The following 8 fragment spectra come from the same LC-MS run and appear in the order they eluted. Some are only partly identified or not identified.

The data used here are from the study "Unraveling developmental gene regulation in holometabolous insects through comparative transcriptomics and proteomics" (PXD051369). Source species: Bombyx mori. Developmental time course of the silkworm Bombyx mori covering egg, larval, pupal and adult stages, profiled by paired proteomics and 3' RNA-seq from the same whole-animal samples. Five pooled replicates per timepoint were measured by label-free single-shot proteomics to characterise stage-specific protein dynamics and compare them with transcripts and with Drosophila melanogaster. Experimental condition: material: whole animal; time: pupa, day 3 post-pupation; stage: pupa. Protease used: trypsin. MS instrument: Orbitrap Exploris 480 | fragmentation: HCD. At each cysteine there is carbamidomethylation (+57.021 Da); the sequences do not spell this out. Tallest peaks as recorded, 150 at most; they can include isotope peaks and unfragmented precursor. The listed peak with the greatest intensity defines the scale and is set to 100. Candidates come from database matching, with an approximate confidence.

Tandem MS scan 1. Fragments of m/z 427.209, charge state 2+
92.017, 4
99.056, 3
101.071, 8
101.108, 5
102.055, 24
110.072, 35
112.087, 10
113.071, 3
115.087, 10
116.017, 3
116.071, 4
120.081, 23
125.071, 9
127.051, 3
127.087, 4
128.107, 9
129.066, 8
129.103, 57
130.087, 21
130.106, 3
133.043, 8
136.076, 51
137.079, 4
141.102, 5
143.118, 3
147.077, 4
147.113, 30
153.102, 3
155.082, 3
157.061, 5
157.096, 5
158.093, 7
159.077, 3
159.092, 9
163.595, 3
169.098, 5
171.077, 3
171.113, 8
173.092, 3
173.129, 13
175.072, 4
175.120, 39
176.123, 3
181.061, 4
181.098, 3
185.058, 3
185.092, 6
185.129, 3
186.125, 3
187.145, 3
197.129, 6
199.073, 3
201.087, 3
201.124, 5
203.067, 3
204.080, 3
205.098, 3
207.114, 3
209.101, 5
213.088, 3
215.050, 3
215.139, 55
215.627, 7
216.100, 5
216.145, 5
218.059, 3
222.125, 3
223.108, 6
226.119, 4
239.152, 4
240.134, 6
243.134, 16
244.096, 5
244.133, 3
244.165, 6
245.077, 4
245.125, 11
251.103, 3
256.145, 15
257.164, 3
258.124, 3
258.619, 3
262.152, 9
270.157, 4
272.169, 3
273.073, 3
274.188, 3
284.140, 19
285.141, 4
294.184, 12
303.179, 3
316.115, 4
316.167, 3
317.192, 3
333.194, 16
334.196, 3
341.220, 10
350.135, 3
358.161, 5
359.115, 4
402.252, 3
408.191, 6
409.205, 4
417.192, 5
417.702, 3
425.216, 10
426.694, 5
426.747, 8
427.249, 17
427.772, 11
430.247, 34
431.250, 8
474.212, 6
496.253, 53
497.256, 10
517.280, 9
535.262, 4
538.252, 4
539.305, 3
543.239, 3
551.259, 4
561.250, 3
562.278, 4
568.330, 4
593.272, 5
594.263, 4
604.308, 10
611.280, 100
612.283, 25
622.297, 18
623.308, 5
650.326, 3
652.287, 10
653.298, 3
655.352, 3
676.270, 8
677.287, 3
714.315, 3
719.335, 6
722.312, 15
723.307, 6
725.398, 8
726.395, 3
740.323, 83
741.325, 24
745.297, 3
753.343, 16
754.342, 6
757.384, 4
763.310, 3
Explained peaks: 175.120 [y1 +R]; 262.152 [y2 +S]; 425.216 [y3 +Y]; 496.253 [y4 +A]; 611.280 [y5 +D]; 740.323 [y6 +E]; 243.134 [b2 +IE]; 358.161 [b3 +D]; 158.093 [y1-NH3]; 245.125 [y2-NH3]; 408.191 [y3-NH3]; 593.272 [y5-H2O]; 722.312 [y6-H2O]; 215.139 [a2]; 223.108 [internal YS-CO]; 245.077 [internal ED]; 251.103 [internal YS]; 316.115 [internal EDA]; 350.135 [internal DAY]; 102.055 [immonium E]; 112.087 [immonium R-NH3]; 136.076 [immonium Y]; 137.079 [immonium Y isotope]; 176.123 [y1 isotope]; 216.145 [a2 isotope]; 497.256 [y4 isotope]; 612.283 [y5 isotope]; 741.325 [y6 isotope]
Call: IEDAYSR
Conf.: 98%
Theoretical neutral mass: 852.3977 Da
Another precursor seems to contribute: KQCGSDSSPWK, charge 3, m/z 427.20; its peaks: 147.113 [y1]; 257.164 [b2]; 333.194 [y2]; 417.192 [b3]; 430.247 [y3]; 474.212 [b4]; 517.280 [y4]; 561.250 [b5]; 604.308 [y5]; 676.270 [b6]; 719.335 [y6]; 763.310 [b7]

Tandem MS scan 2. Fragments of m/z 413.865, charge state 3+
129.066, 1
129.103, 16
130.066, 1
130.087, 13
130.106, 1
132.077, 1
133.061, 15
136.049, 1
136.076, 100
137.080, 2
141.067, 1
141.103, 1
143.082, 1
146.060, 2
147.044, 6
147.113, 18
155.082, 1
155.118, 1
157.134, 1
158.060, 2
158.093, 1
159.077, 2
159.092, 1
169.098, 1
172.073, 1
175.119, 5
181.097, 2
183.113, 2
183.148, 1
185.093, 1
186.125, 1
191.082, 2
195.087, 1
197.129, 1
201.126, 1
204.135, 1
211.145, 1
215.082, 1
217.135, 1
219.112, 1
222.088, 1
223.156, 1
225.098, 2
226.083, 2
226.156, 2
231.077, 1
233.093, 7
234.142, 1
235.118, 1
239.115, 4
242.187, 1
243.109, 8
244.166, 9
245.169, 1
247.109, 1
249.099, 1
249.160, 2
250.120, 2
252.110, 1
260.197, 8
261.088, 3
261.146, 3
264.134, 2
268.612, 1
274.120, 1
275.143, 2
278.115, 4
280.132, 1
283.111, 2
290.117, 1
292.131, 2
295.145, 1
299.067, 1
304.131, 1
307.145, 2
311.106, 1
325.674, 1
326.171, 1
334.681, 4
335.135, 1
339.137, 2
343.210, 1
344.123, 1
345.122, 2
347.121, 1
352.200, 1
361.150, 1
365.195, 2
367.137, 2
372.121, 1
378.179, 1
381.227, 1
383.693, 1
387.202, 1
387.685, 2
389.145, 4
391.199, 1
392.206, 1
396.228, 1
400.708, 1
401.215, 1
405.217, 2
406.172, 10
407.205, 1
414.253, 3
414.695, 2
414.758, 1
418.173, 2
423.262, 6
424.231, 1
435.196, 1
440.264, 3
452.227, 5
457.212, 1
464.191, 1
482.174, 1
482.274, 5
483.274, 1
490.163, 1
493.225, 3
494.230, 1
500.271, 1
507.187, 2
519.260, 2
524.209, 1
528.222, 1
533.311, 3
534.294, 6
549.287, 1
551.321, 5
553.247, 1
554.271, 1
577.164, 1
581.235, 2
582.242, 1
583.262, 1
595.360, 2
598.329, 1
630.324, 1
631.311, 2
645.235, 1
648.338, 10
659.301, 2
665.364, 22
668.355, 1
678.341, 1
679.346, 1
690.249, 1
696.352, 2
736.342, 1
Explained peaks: 147.113 [y1 +K]; 244.166 [y2 +P]; 381.227 [y3 +H]; 482.274 [y4 +T]; 595.360 [y5 +L]; 311.106 [b2 +M(+15.99)Y]; 482.174 [b4 +GN]; 645.235 [b5 +Y]; 129.103 [y1-H2O]; 130.087 [y1-NH3]; 226.156 [y2-H2O]; 247.109 [b2-CH4SO]; 304.131 [b3-CH4SO]; 418.173 [b4-CH4SO]; 581.235 [b5-CH4SO]; 283.111 [a2]; 335.135 [internal YGN]; 352.200 [internal LTH]; 391.199 [internal NYL]; 136.076 [immonium Y]; 130.106 [y1-H2O isotope]; 137.080 [immonium Y isotope]; 245.169 [y2 isotope]; 483.274 [y4 isotope]; 582.242 [b5-CH4SO isotope]
Call: M(+15.99)YGNYLTHPK
Conf.: 45%

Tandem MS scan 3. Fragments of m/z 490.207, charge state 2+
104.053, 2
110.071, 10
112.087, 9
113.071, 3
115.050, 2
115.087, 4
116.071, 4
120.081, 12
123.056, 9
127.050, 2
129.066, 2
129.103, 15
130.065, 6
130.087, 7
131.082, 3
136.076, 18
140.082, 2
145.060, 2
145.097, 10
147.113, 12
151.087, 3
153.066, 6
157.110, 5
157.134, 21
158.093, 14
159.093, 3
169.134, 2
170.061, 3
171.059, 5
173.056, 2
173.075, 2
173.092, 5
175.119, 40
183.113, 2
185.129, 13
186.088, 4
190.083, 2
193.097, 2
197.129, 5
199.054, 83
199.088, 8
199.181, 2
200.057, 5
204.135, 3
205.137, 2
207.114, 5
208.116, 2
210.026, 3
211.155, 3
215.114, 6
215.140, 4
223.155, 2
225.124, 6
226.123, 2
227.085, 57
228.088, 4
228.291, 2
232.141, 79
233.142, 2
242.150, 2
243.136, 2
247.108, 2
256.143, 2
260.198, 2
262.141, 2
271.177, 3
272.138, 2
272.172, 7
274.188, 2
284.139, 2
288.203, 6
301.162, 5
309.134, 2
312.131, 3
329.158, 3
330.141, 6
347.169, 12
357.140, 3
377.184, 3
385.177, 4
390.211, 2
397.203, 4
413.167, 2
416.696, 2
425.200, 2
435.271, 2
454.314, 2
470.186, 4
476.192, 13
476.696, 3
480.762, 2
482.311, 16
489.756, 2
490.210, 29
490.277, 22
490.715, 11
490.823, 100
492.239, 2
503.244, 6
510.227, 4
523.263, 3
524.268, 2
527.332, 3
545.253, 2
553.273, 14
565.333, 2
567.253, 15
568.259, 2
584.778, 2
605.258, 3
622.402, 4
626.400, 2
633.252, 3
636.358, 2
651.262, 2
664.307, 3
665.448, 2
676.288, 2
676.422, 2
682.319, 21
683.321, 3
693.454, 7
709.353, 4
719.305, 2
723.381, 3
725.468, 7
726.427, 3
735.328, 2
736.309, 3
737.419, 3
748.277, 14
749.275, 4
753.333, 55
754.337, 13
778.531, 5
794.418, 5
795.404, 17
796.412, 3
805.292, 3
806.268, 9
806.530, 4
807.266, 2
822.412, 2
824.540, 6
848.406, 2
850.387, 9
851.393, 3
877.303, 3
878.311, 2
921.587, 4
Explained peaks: -
Call: none found
Part of the spectrum fits: RVVVPAALR, charge 2, m/z 490.82; its peaks: 175.119 [y1]; 288.203 [y2]; 454.314 [b4]; 527.332 [y5]; 622.402 [b6]; 626.400 [y6]; 725.468 [y7]; 806.530 [b8]; 824.540 [y8]

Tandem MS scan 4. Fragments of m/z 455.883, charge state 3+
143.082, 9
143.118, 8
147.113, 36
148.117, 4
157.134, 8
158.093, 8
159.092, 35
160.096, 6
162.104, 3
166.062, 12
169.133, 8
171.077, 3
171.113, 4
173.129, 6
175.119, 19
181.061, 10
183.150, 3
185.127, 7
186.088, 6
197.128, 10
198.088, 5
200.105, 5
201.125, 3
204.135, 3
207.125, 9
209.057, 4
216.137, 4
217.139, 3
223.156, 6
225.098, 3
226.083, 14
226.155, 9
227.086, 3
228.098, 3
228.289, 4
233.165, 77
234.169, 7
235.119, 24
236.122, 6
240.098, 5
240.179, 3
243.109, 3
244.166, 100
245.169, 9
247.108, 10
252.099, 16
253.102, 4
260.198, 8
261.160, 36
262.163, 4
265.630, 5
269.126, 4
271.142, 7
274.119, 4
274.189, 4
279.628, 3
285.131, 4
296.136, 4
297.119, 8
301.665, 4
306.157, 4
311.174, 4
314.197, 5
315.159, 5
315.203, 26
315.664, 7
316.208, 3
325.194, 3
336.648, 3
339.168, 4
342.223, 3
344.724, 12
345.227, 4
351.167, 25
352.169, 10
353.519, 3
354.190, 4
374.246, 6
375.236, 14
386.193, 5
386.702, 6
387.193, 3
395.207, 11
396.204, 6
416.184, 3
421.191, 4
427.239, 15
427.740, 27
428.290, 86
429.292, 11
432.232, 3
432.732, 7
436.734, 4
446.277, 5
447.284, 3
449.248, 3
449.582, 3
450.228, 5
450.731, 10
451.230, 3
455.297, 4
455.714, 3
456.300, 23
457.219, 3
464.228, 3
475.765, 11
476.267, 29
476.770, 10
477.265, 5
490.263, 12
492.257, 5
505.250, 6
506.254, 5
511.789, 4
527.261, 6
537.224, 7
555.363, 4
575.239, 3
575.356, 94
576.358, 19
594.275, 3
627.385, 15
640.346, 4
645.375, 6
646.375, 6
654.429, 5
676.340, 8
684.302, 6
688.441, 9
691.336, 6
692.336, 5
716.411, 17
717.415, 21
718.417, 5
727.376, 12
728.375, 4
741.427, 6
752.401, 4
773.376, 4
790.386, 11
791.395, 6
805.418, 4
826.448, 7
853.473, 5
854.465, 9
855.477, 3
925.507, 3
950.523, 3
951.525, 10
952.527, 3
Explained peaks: 175.119 [y1 +R]; 274.189 [y2 +V]; 375.236 [y3 +T]; 490.263 [y4 +D]; 676.340 [y5 +W]; 790.386 [y6 +N]; 464.228 [y7^2 +H]; 158.093 [y1-NH3]; 274.119 [b2-H2O]; 421.191 [b3-H2O]; 279.628 [b4-H2O^2]; 336.648 [b5-H2O^2]; 159.092 [immonium W]; 160.096 [immonium W isotope]; 791.395 [y6 isotope]
Call: QYFHNWDTVR
Conf.: 90%
Theoretical neutral mass: 1364.6262 Da
From protein: Gelsolin (A0A8R1WGR3)
Protein's organism: Bombyx mori
Another precursor seems to contribute: QNAVPHAAQWLK, charge 3, m/z 454.91; its peaks: 147.113 [y1]; 243.109 [b2]; 260.198 [y2]; 446.277 [y3]; 645.375 [y5]; 716.411 [y6]; 853.473 [y7]; 950.523 [y8]

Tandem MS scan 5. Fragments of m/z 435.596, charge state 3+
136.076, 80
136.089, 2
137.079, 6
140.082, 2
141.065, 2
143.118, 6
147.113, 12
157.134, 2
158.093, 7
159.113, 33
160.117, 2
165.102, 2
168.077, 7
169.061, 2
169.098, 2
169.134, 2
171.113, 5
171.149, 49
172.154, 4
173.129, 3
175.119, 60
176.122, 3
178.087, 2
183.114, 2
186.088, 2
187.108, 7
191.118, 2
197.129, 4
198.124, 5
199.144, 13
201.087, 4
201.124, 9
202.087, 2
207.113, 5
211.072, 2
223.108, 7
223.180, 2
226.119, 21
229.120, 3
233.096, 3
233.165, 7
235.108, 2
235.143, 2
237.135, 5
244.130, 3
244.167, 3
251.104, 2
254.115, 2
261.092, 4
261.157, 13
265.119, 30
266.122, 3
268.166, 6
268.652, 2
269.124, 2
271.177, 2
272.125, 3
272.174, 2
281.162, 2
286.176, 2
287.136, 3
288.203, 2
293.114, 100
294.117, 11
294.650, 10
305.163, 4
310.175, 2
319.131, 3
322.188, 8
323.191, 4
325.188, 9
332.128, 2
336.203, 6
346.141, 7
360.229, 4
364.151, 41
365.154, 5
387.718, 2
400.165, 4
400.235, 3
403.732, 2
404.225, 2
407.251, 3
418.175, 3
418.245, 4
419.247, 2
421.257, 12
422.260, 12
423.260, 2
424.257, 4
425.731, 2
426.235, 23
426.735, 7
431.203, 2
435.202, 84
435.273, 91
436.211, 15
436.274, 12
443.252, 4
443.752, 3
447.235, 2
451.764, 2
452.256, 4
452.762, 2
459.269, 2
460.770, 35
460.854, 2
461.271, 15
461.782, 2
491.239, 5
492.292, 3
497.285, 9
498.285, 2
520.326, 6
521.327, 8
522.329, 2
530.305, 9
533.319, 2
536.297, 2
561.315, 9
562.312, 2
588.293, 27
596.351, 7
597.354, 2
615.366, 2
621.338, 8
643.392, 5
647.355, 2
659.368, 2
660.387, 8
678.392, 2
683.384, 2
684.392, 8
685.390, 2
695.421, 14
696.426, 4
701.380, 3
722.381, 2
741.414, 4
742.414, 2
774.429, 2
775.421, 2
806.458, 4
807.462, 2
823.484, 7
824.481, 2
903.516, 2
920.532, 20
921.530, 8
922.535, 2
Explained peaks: 147.113 [y1 +K]; 261.157 [y2 +N]; 360.229 [y3 +V]; 497.285 [y4 +H]; 596.351 [y5 +V]; 695.421 [y6 +V]; 823.484 [y7 +Q]; 920.532 [y8 +P]; 460.770 [y8^2]; 199.144 [b2 +VV]; 286.176 [b3 +S]; 244.130 [y2-NH3]; 678.392 [y6-NH3]; 806.458 [y7-NH3]; 403.732 [y7-NH3^2]; 903.516 [y8-NH3]; 452.256 [y8-NH3^2]; 268.166 [b3-H2O]; 171.149 [a2]; 325.188 [internal VPQ]; 336.203 [internal VVH]; 424.257 [internal VPQV]; 435.273 [internal VVHV]; 561.315 [internal PQVVH]; 660.387 [internal PQVVHV]; 172.154 [a2 isotope]; 436.274 [internal VVHV isotope]; 452.762 [y8-NH3^2 isotope]; 461.271 [y8^2 isotope]; 498.285 [y4 isotope]; 562.312 [internal PQVVH isotope]; 597.354 [y5 isotope]; 696.426 [y6 isotope]; 807.462 [y7-NH3 isotope]; 824.481 [y7 isotope]; 921.530 [y8 isotope]; 922.535 [y8 2nd isotope]
Call: VVSVPQVVHVNK
Conf.: 99%
Theoretical neutral mass: 1303.7612 Da
From protein: Putative cuticle protein (BmorCPG3, C0H6D0)
Protein's organism: Bombyx mori

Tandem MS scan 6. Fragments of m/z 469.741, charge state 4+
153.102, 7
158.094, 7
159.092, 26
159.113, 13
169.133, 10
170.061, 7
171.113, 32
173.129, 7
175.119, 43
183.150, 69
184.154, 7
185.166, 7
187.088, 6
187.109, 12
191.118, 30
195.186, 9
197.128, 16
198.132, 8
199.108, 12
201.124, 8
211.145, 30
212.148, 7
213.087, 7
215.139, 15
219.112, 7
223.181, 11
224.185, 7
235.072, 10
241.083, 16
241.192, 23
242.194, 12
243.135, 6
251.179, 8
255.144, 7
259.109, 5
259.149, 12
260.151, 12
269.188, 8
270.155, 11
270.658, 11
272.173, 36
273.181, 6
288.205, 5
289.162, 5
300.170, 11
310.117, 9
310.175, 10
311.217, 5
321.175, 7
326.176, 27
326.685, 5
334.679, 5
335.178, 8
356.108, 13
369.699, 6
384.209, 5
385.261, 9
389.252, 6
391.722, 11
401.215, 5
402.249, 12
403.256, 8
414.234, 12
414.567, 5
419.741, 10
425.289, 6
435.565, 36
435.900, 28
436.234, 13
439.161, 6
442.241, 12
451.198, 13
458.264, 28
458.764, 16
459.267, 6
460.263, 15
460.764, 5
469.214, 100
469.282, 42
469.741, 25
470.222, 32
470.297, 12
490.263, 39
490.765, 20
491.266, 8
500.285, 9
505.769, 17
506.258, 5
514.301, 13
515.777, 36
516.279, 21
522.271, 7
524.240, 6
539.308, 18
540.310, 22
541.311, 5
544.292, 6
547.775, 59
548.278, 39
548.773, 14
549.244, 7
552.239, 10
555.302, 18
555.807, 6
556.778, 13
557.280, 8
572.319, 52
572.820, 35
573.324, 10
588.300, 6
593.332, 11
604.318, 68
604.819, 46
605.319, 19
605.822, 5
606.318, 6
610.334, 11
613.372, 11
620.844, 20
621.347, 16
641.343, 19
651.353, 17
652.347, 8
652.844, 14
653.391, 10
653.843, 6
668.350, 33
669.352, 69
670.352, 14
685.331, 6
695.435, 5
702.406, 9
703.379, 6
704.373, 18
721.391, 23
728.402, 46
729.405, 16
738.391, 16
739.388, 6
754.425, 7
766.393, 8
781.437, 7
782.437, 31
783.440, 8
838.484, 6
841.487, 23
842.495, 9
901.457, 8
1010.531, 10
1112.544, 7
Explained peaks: -
Call: none found

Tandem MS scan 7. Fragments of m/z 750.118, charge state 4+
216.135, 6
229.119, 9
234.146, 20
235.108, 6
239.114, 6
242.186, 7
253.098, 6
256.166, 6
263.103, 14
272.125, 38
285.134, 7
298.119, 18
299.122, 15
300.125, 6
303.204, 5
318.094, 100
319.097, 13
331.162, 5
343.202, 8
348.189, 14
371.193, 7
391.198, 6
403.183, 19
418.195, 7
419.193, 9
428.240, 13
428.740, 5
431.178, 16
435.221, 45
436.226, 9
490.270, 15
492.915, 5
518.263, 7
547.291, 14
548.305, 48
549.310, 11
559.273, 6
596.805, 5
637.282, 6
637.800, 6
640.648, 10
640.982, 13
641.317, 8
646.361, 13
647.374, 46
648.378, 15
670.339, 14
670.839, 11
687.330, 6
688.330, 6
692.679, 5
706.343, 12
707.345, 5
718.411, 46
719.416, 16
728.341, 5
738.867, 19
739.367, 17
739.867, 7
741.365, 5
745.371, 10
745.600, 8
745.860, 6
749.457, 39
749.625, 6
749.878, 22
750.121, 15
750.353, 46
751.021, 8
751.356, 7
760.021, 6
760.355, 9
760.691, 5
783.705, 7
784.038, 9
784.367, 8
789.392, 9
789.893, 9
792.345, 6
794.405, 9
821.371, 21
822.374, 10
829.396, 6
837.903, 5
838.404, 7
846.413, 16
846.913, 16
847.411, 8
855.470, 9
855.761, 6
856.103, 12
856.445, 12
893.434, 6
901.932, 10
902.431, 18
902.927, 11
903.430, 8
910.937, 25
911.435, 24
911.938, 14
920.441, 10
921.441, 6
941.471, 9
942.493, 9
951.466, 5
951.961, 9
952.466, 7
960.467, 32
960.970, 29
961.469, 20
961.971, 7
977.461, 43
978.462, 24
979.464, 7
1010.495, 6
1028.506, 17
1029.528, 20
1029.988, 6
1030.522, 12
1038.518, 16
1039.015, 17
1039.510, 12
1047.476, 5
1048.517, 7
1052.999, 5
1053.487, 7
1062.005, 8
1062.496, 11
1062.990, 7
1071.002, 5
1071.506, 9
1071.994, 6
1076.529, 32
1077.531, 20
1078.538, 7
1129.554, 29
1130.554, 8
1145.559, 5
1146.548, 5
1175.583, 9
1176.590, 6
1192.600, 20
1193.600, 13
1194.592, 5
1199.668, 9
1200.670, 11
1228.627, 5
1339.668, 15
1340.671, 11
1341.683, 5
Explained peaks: -
Call: no peptide assigned
Part of the spectrum fits: AEAVTSFYNDVVGK, charge 2, m/z 750.37; its peaks: 272.125 [b3]; 303.204 [y3]; 371.193 [b4]; 559.273 [b6]; 706.343 [b7]; 794.405 [y7]; 941.471 [y8]; 1028.506 [y9]; 1129.554 [y10]; 1228.627 [y11]

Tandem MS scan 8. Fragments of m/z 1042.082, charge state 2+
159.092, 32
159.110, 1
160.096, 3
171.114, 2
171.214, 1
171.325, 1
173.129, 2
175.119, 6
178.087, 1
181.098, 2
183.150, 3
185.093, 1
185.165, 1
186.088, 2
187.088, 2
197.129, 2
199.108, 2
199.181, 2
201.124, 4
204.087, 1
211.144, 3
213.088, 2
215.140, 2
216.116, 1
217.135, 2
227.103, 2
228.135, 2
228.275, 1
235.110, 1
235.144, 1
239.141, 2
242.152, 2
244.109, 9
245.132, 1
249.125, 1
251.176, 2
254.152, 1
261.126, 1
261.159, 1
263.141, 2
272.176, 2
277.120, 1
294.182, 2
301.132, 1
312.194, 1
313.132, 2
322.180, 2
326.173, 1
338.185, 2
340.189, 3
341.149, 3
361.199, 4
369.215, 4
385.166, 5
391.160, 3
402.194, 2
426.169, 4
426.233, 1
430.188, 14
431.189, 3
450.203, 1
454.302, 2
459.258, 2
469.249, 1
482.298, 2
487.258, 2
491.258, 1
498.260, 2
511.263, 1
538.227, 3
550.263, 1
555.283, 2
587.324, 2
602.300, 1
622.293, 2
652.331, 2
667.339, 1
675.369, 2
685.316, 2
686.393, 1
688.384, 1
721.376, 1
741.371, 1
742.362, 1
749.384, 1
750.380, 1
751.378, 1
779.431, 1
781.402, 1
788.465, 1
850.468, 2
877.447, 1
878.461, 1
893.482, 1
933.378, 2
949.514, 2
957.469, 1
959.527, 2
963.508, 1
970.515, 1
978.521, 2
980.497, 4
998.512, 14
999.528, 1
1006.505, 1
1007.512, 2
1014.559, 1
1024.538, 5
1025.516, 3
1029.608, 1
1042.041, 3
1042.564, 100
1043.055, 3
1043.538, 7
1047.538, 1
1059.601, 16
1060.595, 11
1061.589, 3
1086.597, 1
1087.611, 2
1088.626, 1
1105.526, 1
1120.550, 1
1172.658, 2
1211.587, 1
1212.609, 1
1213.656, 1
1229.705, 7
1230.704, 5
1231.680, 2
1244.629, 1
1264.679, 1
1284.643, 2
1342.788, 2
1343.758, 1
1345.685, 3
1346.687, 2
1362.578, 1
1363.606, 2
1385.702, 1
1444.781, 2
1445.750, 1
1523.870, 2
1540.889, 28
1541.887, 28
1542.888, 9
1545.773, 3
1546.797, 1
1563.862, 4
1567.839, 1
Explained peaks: 175.119 [y1 +R]; 587.324 [y5]; 686.393 [y6 +V]; 1059.601 [y9 +PYL]; 1172.658 [y10 +I]; 1229.705 [y11 +G]; 1342.788 [y12 +L]; 1540.889 [y14 +PT]; 244.109 [b2 +GW]; 430.188 [b3 +W]; 741.371 [b6 +IPT]; 1523.870 [y14-NH3]; 893.482 [b8-H2O]; 216.116 [a2]; 402.194 [a3]; 171.114 [internal LG]; 181.098 [internal PT-H2O]; 183.150 [internal IP-CO]; 186.088 [internal AN]; 197.129 [internal TL-H2O]; 199.108 [internal PT]; 211.144 [internal IP]; 215.140 [internal TL]; 228.135 [internal NL]; 261.126 [internal PY]; 294.182 [internal IPT-H2O]; 312.194 [internal IPT]; 369.215 [internal PTLG]; 482.298 [internal PTLGI]; 159.092 [immonium W]; 160.096 [immonium W isotope]; 431.189 [b3 isotope]; 1230.704 [y11 isotope]; 1541.887 [y14 isotope]; 1542.888 [y14 2nd isotope]
Call: GWWIPTLGIPYLVNLANR
Conf.: 98%
Theoretical neutral mass: 2082.1415 Da
From protein: GB1/RHD3-type G domain-containing protein (101737960, A0A8R2ANI8)
Protein's organism: Bombyx mori